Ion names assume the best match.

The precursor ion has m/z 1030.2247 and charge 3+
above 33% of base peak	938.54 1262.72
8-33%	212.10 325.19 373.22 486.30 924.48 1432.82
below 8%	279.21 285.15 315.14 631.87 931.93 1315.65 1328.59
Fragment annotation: 212.10 internal PN, 315.14 internal WQ, 325.19 internal LPN, 373.22 y3, 486.30 y4, 631.87 y11++, 938.54 y8, 1262.72 y11, 1432.82 y13
Proposed peptide: GIWQSQGQSLQQTTLGLPNIPQNILPTR (0.60)

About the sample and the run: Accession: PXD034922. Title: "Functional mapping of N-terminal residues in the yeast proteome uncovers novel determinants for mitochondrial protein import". Taxonomy: Saccharomyces cerevisiae. Experimental condition: strain: BY4741; material: cells; genotype: ARD1-protein A tagged; treatment: bait Ard1p (NatA); extract: IgG affinity purification of translating ribosomes (sel-TRAP). Cleavage enzyme: trypsin. Mass spectrometer: Q Exactive. Fragmentation method: HCD.